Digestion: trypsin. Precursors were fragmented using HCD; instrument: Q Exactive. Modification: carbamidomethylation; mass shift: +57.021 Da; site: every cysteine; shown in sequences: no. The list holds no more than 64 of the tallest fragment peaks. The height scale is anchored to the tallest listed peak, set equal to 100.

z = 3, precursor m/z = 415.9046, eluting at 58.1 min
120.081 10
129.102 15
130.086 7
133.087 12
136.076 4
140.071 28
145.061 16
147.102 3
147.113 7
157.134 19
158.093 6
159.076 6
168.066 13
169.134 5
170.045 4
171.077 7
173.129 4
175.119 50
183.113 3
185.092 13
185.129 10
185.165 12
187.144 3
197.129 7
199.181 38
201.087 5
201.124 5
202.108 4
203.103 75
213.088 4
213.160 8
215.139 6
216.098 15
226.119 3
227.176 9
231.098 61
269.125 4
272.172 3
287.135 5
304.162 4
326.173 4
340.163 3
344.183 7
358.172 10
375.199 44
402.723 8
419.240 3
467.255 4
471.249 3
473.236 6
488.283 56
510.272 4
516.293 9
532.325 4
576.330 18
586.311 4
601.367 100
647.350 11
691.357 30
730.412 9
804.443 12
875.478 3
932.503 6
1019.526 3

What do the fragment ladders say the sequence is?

At charge 3+, a precursor m/z of 415.9046 gives a neutral mass of 1244.692 Da.

Here is the y series, read from the C-terminus and starting from water plus a proton (19.018):
y1 175.119: +156.101 = R
y 576.330: +401.211 = residues left unassigned
y 691.357: +115.027 = D
y 804.443: +113.086 = L/I
y 875.478: +71.035 = A
y 932.503: +57.025 = G
y 1019.526: +87.023 = S
What is left from the last y ion to MH+: 226.17 = possibly L/I + L/I

What the steps support is [226.17]SGALD[401.211]R; they leave the rest open. Any L could be I.

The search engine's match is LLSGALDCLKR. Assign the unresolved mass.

226.17 = LL (calculated 226.168)
401.211 = C[+57.0215]LK (calculated 401.210)
Calculated mass 1244.691 Da; observed 1244.692 Da.

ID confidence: 99%
Ions assigned: y1-NH3 = 158.093 | y1 = 175.119 | a2 = 199.181 | internal SGA = 216.098 | b2 = 227.176 | y6++ = 402.723 | y9++ = 510.272 | y4 = 576.330 | y5 = 691.357 | y6 = 804.443 | y7 = 875.478 | y8 = 932.503 | y9 = 1019.526